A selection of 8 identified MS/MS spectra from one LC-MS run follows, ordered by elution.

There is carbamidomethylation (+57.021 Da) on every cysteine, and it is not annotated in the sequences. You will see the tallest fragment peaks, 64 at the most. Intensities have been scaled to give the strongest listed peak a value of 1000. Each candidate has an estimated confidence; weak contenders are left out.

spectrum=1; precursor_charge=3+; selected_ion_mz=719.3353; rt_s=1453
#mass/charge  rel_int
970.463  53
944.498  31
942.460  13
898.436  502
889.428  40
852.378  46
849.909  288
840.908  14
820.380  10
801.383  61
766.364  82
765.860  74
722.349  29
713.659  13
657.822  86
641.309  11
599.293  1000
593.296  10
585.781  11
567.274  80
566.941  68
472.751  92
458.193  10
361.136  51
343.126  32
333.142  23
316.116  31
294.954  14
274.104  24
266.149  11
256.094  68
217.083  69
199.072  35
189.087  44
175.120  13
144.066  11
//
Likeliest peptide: DTGSPPASEGPTDGSRETPAAR (90%)
Mass error: +2.9 ppm; Backbone bonds with an ion: 10 of 21; Measured neutral mass: 2154.984 Da
What each peak is: 898.436: y18++ | 849.909: y17++ | 472.751: y9++ | 657.822: y13++ | 766.364: y15++ M+1 | 765.860: y15++ | 217.083: b2 | 256.094: b3-H2O | 801.383: y16++ | 970.463: y20++ | 361.136: b4 | 189.087: a2 | 889.428: y18-H2O++ | 199.072: b2-H2O | 343.126: b4-H2O | 944.498: y9 | 722.349: y14++ | 274.104: b3 | 333.142: a4 | 840.908: y17-H2O++ | 713.659: prec-NH3+++ | 175.120: y1 | 266.149: internal PPA | 458.193: b5

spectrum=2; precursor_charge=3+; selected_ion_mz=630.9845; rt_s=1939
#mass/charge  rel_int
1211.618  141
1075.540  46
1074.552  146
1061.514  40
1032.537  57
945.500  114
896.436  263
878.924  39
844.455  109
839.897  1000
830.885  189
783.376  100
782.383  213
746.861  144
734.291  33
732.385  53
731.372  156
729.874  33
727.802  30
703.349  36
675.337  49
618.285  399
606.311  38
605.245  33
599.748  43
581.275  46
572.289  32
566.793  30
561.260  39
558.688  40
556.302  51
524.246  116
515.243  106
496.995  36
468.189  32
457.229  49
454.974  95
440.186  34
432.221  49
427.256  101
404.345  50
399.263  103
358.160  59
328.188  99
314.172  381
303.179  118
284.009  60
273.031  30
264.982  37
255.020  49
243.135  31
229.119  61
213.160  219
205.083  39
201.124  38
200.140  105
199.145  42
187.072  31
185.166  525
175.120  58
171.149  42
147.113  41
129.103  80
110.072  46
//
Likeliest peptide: VLDASGHHETLIGEEQR (99%)
Mass error: +4.5 ppm; Backbone bonds with an ion: 15 of 16; Measured neutral mass: 1889.932 Da
What each peak is: 839.897: y15++ | 185.166: a2 | 618.285: y5 | 896.436: y16++ | 213.160: b2 | 782.383: y14++ | 830.885: y15-H2O++ | 731.372: y6 | 1074.552: y9 | 746.861: y13++ | 1211.618: y10 | 303.179: y2 | 524.246: b10++ | 945.500: y8 | 844.455: y7 | 515.243: b10-H2O++ | 328.188: b3 | 229.119: internal LD | 175.120: y1 | 432.221: y3 | 110.072: Imm-H | 561.260: y4 | 201.124: internal LD-CO | 606.311: y10++ | 703.349: y12++ | 187.072: internal DA

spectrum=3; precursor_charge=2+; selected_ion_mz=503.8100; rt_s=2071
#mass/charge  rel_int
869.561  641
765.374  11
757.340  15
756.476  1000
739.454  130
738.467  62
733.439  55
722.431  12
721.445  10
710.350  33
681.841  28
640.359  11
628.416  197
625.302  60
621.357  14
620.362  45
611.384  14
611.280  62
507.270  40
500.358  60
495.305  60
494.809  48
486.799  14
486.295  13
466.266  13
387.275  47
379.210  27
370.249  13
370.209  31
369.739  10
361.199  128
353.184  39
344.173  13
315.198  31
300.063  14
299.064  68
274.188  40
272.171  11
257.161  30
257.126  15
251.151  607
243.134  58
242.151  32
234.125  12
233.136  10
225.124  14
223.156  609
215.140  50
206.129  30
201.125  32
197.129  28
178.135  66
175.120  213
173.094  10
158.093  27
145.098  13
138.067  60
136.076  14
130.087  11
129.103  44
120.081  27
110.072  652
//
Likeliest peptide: HLQQLLVR (90%)
Mass error: -2.9 ppm; Backbone bonds with an ion: 7 of 7; Measured neutral mass: 1005.605 Da
What each peak is: 756.476: y6 | 110.072: Imm-H | 869.561: y7 | 223.156: a2 | 251.151: b2 | 175.120: y1 | 628.416: y5 | 739.454: y6-NH3 | 361.199: b3-H2O | 500.358: y4 | 495.305: prec-NH3++ | 733.439: b6 | 494.809: prec-H2O++ | 387.275: y3 | 274.188: y2 | 507.270: b4 | 242.151: internal LQ | 370.209: internal LQQ | 257.161: y2-NH3 | 379.210: b3 | 158.093: y1-NH3 | 257.126: internal QQ | 370.249: y3-NH3

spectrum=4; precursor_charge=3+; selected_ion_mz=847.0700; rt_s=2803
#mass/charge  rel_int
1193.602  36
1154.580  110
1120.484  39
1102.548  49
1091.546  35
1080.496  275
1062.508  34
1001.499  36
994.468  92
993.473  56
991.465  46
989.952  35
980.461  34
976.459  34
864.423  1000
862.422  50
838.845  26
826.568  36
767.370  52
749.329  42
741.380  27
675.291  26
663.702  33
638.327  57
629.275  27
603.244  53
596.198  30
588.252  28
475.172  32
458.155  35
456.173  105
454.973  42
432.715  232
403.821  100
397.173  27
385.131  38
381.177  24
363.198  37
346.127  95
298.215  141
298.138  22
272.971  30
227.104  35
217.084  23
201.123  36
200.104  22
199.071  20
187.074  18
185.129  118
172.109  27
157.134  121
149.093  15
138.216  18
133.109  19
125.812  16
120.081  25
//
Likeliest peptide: AILASESSIETEDLSEPEFQSTR (90%)
Mass error: -3.6 ppm; Backbone bonds with an ion: 11 of 22; Measured neutral mass: 2538.188 Da
What each peak is: 864.423: y7 | 1080.496: y9 | 432.715: y7++ | 298.215: b3 | 157.134: a2 | 185.129: b2 | 346.127: internal TED | 638.327: y5 | 993.473: y8 | 767.370: y6 | 1102.548: b11 | 363.198: y3 | 1193.602: y10 | 201.123: internal SI | 1001.499: b10 | 227.104: internal EP | 741.380: b8-H2O | 120.081: Imm-F | 217.084: internal SE | 199.071: internal SE-H2O

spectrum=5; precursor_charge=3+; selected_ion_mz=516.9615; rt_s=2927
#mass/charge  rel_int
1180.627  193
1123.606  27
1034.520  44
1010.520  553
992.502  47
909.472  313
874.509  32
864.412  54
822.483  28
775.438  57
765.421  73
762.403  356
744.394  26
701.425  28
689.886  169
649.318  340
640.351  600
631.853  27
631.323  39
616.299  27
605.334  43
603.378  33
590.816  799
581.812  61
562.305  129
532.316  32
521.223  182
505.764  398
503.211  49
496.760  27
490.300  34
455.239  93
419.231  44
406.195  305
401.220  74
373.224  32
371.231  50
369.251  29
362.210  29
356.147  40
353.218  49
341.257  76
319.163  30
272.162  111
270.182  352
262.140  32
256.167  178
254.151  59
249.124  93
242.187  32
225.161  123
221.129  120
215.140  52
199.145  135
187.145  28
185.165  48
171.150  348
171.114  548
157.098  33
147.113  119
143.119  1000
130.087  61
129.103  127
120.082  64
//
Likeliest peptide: GLVVGITFIKDSGDK (99%)
Mass error: +4.4 ppm; Backbone bonds with an ion: 13 of 14; Measured neutral mass: 1547.863 Da
What each peak is: 143.119: a2 | 590.816: y11++ | 640.351: y12++ | 1010.520: y9 | 171.114: b2 | 505.764: y9++ | 762.403: y7 | 270.182: b3 | 171.150: internal VV-CO | 649.318: y6 | 909.472: y8 | 406.195: y4 | 1180.627: y11 | 521.223: y5 | 256.167: internal VVG | 689.886: y13++ | 199.145: internal VV | 562.305: y10++ | 129.103: y1-H2O | 221.129: internal TF-CO | 147.113: y1 | 272.162: internal GIT | 249.124: internal TF | 455.239: y8++ | 341.257: a4 | 120.082: Imm-F | 581.812: y11-H2O++ | 130.087: y1-NH3 | 254.151: internal GIT-H2O | 215.140: internal IT | 371.231: internal VGIT | 503.211: y5-H2O | 992.502: y9-H2O | 419.231: internal GITF | 157.098: internal VG | 262.140: y2 | 242.187: a3 | 319.163: y3 | 362.210: internal ITF | 369.251: b4 | 187.145: internal IT-CO | 1123.606: y10 | 496.760: y9-H2O++ | 744.394: y7-H2O

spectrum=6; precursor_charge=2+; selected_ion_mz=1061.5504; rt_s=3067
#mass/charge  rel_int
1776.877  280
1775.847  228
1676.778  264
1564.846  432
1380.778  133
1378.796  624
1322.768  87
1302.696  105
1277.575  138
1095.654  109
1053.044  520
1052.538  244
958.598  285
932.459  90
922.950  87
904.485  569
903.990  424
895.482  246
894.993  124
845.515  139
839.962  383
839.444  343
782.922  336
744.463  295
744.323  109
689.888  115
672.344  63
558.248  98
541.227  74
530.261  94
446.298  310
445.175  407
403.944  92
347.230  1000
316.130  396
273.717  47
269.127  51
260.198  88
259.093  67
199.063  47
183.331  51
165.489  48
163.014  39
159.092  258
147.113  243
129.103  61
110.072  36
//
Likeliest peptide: WEELGEGPEHLTGQLVSLK (99%)
Mass error: +5.7 ppm; Backbone bonds with an ion: 12 of 18; Measured neutral mass: 2121.086 Da
What each peak is: 347.230: y3 | 904.485: y17++ M+1 | 1053.044: prec-NH3++ | 1564.846: y15 | 903.990: y17++ | 445.175: b3 | 316.130: b2 | 782.922: y15++ | 446.298: y4 | 744.463: y7 | 958.598: y9 | 1676.778: b15 | 159.092: Imm-W | 895.482: y17-NH3++ | 1052.538: prec-H2O++ | 147.113: y1 | 1775.847: b16 | 845.515: y8 | 1277.575: b11 | 894.993: y17-H2O++ | 689.888: y13++ | 744.323: b6 | 1095.654: y10 | 260.198: y2 | 922.950: b17-H2O++ | 259.093: internal EE | 129.103: y1-H2O | 110.072: Imm-H

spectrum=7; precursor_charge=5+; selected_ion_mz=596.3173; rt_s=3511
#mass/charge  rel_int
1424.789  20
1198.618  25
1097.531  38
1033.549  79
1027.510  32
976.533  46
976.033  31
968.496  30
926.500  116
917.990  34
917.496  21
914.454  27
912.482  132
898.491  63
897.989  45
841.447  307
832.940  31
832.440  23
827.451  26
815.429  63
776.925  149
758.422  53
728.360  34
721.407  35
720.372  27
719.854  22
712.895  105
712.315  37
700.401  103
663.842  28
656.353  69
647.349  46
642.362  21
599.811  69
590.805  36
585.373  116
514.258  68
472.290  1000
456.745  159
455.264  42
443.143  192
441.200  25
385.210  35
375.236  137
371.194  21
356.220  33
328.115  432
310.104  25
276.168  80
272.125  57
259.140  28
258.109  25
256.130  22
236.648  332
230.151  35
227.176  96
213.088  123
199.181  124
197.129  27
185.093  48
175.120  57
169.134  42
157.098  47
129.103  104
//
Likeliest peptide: LLETKPEYHSLLQELGVDPDDLPVTR (99%)
Mass error: +1.9 ppm; Backbone bonds with an ion: 18 of 25; Measured neutral mass: 2976.550 Da
What each peak is: 472.290: y4 | 328.115: internal DPD | 236.648: y4++ | 841.447: b14++ | 443.143: internal DPDD | 456.745: y8++ | 776.925: b13++ | 375.236: y3 | 912.482: y8 | 199.181: a2 | 213.088: internal DP | 585.373: y5 | 926.500: b16++ | 712.895: b12++ | 129.103: internal GV-CO | 700.401: y6 | 227.176: b2 | 276.168: y2 | 1033.549: b18++ | 599.811: b10++ | 656.353: b11++ | 514.258: y9++ | 815.429: y7 | 898.491: b15++ M+1 | 272.125: internal GVD | 175.120: y1 | 185.093: internal DP-CO | 157.098: internal GV | 647.349: b11-H2O++ | 976.533: b17++ M+1 | 897.989: b15++ | 169.134: internal PV-CO | 455.264: y4-NH3 | 590.805: b10-H2O++ | 230.151: internal TK | 385.210: internal LGVD | 917.990: b16-NH3++ | 356.220: b3 | 1027.510: y9 | 832.940: b14-NH3++ | 976.033: b17++ | 259.140: y2-NH3 | 197.129: internal PV | 441.200: internal PDDL | 1198.618: b10 | 258.109: internal QE | 832.440: b14-H2O++ | 371.194: internal LQE | 917.496: b16-H2O++ | 1424.789: b12

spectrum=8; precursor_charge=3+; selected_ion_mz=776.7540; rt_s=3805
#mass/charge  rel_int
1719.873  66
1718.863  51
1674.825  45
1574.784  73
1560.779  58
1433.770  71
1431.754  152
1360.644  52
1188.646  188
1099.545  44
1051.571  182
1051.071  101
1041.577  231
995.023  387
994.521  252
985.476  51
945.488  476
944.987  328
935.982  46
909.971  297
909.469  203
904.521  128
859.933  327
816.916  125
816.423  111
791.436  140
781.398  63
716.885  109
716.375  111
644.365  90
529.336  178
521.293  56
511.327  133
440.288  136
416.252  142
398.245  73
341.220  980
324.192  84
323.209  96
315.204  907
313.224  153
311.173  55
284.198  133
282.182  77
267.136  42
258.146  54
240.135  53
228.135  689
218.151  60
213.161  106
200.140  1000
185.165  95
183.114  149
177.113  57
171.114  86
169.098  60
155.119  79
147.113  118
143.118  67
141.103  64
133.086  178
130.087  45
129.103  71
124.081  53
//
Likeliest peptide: NLLVAVSAEGWFHLFDLTPAK (99%)
Mass error: +3.8 ppm; Backbone bonds with an ion: 18 of 20; Measured neutral mass: 2327.240 Da
What each peak is: 200.140: a2 | 341.220: b3 | 315.204: y3 | 228.135: b2 | 945.488: y17++ M+1 | 995.023: y18++ M+1 | 944.987: y17++ | 859.933: y15++ | 909.971: y16++ M+1 | 994.521: y18++ | 1041.577: y9 | 909.469: y16++ | 1188.646: y10 | 1051.571: y19++ M+1 | 529.336: y5 | 313.224: a3 | 1431.754: y12 | 416.252: y4 | 791.436: y7 | 440.288: b4 | 284.198: internal LVA | 511.327: b5 | 904.521: y8 | 147.113: y1 | 716.375: y12++ | 816.423: y14++ | 213.161: internal LV | 1051.071: y19++ | 323.209: b3-H2O | 185.165: internal LV-CO | 644.365: y6 | 171.114: internal VA | 324.192: b3-NH3 | 398.245: y4-H2O | 129.103: y1-H2O | 143.118: internal VA-CO | 1719.873: y15 M+1 | 141.103: internal PA-CO | 169.098: internal PA | 218.151: y2 | 1560.779: y13 | 521.293: y9++ | 258.146: internal AVS | 240.135: internal AVS-H2O | 1718.863: y15 | 935.982: y17-H2O++ | 130.087: y1-NH3

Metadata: The sample was obtained from Homo sapiens. Protein digestion was performed with trypsin. MS/MS fragmentation: HCD.